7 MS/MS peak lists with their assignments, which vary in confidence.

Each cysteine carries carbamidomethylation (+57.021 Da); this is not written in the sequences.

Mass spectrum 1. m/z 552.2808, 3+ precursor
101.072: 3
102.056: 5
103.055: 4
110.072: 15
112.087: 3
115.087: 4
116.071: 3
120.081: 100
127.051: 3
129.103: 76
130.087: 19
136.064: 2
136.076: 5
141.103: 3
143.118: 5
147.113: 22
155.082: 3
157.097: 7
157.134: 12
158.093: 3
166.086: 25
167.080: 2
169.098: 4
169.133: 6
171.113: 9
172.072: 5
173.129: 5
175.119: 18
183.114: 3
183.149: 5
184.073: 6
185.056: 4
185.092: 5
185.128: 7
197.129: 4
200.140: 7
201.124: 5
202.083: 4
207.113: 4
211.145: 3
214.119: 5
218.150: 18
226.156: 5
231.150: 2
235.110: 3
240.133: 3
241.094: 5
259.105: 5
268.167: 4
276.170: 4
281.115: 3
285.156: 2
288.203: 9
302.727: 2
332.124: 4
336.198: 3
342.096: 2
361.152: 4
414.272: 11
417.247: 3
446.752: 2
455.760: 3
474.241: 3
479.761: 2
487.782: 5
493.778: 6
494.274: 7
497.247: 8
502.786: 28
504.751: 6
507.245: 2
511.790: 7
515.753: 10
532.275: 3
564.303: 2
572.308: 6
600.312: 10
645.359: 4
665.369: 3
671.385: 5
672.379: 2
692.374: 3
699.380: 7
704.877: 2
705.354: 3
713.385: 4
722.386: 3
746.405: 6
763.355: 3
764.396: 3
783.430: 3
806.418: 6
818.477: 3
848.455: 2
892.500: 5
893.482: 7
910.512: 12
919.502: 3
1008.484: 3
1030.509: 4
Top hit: LGNSFKPSRSS(+79.97)PVAK
Probability: 0.80
Alternatives: LGNSFKPSRS(+79.97)SPVAK, probability 0.15
The doubt is over which residue is modified.
Labelled peaks (first sequence):
m/z 112.087: imm R-NH3
m/z 120.081: imm F
m/z 129.103: y1-H2O
m/z 130.087: y1-NH3
m/z 143.118: a2
m/z 147.113: y1
m/z 171.113: b2
m/z 200.140: y2-H2O
m/z 201.124: y2-NH3
m/z 218.150: y2
m/z 241.094: internal GNS-H2O
m/z 259.105: internal GNS
m/z 268.167: internal PVA
m/z 285.156: b3
m/z 414.272: y4
m/z 455.760: y9-H3PO4^2+
m/z 494.274: b9^2+
m/z 504.751: y9^2+
m/z 722.386: y14-H3PO4^2+
m/z 910.512: y9-H3PO4
m/z 1008.484: y9

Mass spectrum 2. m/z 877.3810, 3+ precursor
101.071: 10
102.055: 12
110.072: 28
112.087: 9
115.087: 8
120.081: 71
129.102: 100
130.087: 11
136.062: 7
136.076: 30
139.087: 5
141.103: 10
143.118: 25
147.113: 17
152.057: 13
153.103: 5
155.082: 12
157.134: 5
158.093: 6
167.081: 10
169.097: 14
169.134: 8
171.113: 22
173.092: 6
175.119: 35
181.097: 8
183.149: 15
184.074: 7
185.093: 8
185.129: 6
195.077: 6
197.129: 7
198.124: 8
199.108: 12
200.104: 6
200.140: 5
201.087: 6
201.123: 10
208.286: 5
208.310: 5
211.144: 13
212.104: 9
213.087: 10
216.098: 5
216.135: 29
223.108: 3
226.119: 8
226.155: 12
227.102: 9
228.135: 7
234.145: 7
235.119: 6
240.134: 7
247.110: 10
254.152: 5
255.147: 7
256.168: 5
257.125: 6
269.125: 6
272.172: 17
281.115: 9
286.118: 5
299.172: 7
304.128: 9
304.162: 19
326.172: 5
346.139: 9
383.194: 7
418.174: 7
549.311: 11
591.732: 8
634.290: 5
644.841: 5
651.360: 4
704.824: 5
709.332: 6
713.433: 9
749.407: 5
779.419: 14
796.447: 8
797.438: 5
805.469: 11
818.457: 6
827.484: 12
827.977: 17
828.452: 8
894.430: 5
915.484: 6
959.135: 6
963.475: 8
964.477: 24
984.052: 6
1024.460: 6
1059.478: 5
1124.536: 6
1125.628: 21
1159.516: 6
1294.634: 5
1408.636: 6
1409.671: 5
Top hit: S(+79.97)KTFDLSYEAPKFDNEENSNSK
Probability: 0.20
Alternatives: SKT(+79.97)FDLSYEAPKFDNEENSNSK, probability 0.15; SKTFDLS(+79.97)YEAPKFDNEENSNSK, probability 0.15; SKTFDLSY(+79.97)EAPKFDNEENSNSK, probability 0.10
The doubt is over which residue is modified.
Labelled peaks (first sequence):
m/z 102.055: imm E
m/z 120.081: imm F
m/z 129.102: y1-H2O
m/z 130.087: y1-NH3
m/z 136.076: imm Y
m/z 147.113: y1
m/z 198.124: b2-H3PO4
m/z 216.135: y2-H2O
m/z 234.145: y2
m/z 299.172: b3-H3PO4
m/z 704.824: y12^2+
m/z 1124.536: b10-H3PO4
m/z 1159.516: y20-NH3^2+
m/z 1408.636: y12

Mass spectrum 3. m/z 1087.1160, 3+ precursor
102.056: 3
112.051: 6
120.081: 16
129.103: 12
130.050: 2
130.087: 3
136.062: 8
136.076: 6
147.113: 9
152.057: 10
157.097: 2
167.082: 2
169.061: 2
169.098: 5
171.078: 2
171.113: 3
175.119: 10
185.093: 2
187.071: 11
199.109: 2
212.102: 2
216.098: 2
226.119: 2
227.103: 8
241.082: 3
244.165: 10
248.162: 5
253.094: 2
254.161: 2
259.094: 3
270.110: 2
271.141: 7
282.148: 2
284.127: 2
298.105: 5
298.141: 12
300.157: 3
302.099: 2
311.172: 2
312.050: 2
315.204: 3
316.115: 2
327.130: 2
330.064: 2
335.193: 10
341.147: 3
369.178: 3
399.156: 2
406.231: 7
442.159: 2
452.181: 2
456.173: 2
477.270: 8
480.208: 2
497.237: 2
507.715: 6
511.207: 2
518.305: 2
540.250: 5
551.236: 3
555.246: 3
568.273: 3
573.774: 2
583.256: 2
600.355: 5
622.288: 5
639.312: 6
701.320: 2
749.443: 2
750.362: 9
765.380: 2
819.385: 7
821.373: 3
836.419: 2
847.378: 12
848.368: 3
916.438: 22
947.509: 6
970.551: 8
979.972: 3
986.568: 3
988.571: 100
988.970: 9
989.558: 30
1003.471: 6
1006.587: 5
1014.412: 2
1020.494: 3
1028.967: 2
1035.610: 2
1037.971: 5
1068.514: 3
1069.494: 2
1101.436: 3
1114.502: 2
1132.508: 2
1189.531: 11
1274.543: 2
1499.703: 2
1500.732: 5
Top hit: VGNPEAASSGPADDFEEGEIGESPS(+79.97)GSEAASTK
Probability: 0.95
Labelled peaks:
m/z 102.056: imm E
m/z 120.081: imm F
m/z 129.103: a2
m/z 130.087: y1-NH3
m/z 147.113: y1
m/z 157.097: b2
m/z 226.119: internal GPA
m/z 248.162: y2
m/z 271.141: b3
m/z 282.148: internal GEI-H2O
m/z 284.127: internal PAD
m/z 298.105: internal EEG-H2O
m/z 298.141: internal PEA
m/z 300.157: internal GEI
m/z 302.099: internal ADD
m/z 316.115: internal EEG
m/z 335.193: y3
m/z 341.147: internal NPE
m/z 369.178: internal PEAA
m/z 406.231: y4
m/z 477.270: y5
m/z 480.208: b5-NH3
m/z 497.237: b5
m/z 507.715: y10^2+
m/z 551.236: y11^2+
m/z 568.273: b6
m/z 622.288: b7-NH3
m/z 639.312: b7
m/z 750.362: y8
m/z 819.385: y9-H3PO4
m/z 916.438: y10-H3PO4
m/z 1003.471: y11-H3PO4
m/z 1014.412: y10
m/z 1020.494: b12-H2O
m/z 1101.436: y11
m/z 1132.508: y12-H3PO4
m/z 1189.531: y13-H3PO4

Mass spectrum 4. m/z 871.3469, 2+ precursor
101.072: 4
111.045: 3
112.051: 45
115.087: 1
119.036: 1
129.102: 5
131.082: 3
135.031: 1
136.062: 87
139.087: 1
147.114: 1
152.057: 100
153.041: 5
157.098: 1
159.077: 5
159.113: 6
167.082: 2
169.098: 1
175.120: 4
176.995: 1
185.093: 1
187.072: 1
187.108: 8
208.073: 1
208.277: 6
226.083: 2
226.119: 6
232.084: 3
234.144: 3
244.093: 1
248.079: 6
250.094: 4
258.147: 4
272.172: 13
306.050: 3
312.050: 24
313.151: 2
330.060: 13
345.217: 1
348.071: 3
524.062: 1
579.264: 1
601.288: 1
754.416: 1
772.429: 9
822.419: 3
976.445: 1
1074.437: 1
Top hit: SVAS(+79.97)PQSSASGYTS(+79.97)PR
Probability: 0.65
Alternatives: SVASPQS(+79.97)SASGYTS(+79.97)PR, probability 0.05
The doubt is over which residue is modified.
Labelled peaks (first sequence):
m/z 101.072: imm Q
m/z 159.113: a2
m/z 169.098: b2-H2O
m/z 175.120: y1
m/z 187.108: b2
m/z 258.147: b3
m/z 272.172: y2
m/z 1074.437: y10-H2O

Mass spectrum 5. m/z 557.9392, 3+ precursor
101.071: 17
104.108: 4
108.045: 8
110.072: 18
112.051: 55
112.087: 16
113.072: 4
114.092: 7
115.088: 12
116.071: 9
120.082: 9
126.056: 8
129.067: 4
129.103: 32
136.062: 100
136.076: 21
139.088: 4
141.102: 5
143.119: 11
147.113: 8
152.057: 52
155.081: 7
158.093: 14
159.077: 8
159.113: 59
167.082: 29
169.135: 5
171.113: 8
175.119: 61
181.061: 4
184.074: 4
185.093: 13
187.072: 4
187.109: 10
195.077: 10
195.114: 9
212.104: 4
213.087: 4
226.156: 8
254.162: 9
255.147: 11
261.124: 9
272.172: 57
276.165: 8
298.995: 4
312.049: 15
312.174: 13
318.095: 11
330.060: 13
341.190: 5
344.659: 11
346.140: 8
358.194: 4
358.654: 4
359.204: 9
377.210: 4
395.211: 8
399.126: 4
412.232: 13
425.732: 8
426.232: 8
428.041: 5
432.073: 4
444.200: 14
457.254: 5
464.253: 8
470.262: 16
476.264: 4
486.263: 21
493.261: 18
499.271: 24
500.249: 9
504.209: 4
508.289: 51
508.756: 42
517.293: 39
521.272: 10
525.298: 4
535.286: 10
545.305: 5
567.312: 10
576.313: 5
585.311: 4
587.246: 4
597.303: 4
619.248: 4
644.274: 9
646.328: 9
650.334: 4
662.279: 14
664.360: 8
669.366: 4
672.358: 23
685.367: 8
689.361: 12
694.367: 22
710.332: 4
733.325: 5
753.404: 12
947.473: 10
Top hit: SVTTRPTS(+79.97)LNASTTR
Probability: 0.60
Alternatives: SVTTRPT(+79.97)SLNASTTR, probability 0.35
The doubt is over which residue is modified.
Labelled peaks (first sequence):
m/z 112.087: imm R-NH3
m/z 158.093: y1-NH3
m/z 159.113: a2
m/z 175.119: y1
m/z 187.109: b2
m/z 276.165: y2
m/z 359.204: y3-H2O
m/z 377.210: y3
m/z 464.253: y4
m/z 535.286: y5
m/z 545.305: b5
m/z 694.367: y13-H3PO4^2+

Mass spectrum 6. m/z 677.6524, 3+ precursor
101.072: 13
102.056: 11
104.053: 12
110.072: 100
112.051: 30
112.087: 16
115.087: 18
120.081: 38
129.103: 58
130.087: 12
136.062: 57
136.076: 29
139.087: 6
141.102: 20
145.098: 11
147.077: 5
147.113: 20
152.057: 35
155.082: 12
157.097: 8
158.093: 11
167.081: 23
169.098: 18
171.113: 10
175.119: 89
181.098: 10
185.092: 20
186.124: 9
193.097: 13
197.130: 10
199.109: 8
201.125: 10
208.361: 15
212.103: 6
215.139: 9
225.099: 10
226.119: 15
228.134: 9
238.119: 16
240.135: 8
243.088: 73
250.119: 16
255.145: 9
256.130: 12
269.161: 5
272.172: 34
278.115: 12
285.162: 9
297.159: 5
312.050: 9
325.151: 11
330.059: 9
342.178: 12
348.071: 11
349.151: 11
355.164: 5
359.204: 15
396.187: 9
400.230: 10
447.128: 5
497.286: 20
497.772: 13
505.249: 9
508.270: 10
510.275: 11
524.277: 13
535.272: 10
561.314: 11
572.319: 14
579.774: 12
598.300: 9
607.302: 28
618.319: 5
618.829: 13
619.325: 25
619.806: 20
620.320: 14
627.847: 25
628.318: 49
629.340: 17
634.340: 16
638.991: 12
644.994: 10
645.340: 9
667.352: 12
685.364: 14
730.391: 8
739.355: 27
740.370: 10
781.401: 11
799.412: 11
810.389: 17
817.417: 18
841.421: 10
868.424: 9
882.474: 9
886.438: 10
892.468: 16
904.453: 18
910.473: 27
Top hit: TASRPTAPQHS(+79.97)SSAGGVPSR
Probability: 0.75
Alternatives: TASRPTAPQHSS(+79.97)SAGGVPSR, probability 0.05
The doubt is over which residue is modified.
Labelled peaks (first sequence):
m/z 101.072: imm Q
m/z 110.072: imm H
m/z 112.087: imm R-NH3
m/z 145.098: a2
m/z 155.082: b2-H2O
m/z 158.093: y1-NH3
m/z 175.119: y1
m/z 342.178: y3-NH3
m/z 359.204: y3
m/z 497.286: y5-H2O
m/z 524.277: b10^2+
m/z 572.319: y6
m/z 644.994: prec-H3PO4^3+
m/z 667.352: b7-H2O
m/z 685.364: b7
m/z 730.391: y8
m/z 799.412: y9-H2O
m/z 817.417: y9
m/z 886.438: y10-H3PO4
m/z 892.468: b9-H2O
m/z 910.473: b9

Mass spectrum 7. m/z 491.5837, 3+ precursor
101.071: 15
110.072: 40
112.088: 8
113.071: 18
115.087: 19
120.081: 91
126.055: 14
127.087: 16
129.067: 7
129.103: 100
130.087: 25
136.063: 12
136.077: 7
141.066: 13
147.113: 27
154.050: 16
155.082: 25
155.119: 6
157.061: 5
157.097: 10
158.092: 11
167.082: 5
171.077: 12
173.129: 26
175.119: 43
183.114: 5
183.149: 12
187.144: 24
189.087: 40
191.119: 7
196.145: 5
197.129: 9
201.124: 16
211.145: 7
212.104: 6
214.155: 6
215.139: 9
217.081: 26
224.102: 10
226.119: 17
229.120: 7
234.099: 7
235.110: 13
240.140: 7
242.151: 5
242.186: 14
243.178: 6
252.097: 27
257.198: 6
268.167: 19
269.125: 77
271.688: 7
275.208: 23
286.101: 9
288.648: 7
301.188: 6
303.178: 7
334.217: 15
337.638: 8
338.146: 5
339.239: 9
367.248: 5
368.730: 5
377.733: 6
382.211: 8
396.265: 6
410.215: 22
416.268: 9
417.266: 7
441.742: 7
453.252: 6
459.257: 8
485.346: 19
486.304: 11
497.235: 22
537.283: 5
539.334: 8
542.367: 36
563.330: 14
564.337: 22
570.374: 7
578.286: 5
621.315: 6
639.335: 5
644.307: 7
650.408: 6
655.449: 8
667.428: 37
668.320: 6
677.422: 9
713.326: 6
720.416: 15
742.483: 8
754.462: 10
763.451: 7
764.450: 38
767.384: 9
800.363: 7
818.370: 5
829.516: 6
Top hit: S(+79.97)PRSPNSPLRGPK
Probability: 0.50
Alternatives: SPRS(+79.97)PNSPLRGPK, probability 0.40
The doubt is over which residue is modified.
Labelled peaks (first sequence):
m/z 112.088: imm R-NH3
m/z 129.103: y1-H2O
m/z 130.087: y1-NH3
m/z 147.113: y1
m/z 167.082: b2-H3PO4
m/z 301.188: y3
m/z 334.217: y6^2+
m/z 368.730: y7-H2O^2+
m/z 377.733: y7^2+
m/z 410.215: b4-H3PO4
m/z 570.374: y5
m/z 621.315: b6-H3PO4
m/z 667.428: y6
m/z 754.462: y7

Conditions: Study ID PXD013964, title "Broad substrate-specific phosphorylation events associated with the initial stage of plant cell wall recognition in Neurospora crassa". The sample was taken from Neurospora crassa. Proteins were proteolysed with trypsin. The instrument in this experiment was Q Exactive.